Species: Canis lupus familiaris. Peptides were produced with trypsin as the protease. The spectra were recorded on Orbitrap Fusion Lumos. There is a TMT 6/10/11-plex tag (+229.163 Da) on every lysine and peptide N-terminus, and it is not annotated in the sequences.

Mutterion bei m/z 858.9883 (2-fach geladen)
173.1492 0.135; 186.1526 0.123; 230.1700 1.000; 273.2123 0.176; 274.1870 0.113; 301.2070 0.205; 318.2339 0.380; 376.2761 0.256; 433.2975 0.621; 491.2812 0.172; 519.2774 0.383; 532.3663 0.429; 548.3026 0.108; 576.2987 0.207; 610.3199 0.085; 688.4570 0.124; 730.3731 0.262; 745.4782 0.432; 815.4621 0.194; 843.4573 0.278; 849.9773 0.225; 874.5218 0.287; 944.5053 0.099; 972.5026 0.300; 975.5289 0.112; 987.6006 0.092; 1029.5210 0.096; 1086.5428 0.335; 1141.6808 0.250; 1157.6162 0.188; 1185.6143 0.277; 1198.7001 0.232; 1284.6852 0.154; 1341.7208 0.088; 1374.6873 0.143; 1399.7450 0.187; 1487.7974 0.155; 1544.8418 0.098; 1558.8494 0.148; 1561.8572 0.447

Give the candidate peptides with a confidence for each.
1. AW(diox)GPGLEGGVVGK: probable, 90%

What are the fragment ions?
376.2761 y1, 433.2975 y2, 532.3663 y3, 688.4570 y5, 745.4782 y6, 874.5218 y7, 987.6006 y8, 1141.6808 y10, 1198.7001 y11, 301.2070 b1, 519.2774 b2, 576.2987 b3, 730.3731 b5, 843.4573 b6, 972.5026 b7, 1029.5210 b8, 1086.5428 b9, 1185.6143 b10, 1284.6852 b11, 1399.7450 y12-NH3, 273.2123 a1, 491.2812 a2, 548.3026 a3, 815.4621 a6, 944.5053 a7, 1157.6162 a10, 849.9773 precursor-H2O 2+, 230.1700 whole tag

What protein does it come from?
Filamin A (FLNA, A0A8C0TBZ3), residues 581 to 593; number of other genes with the same peptide: 3.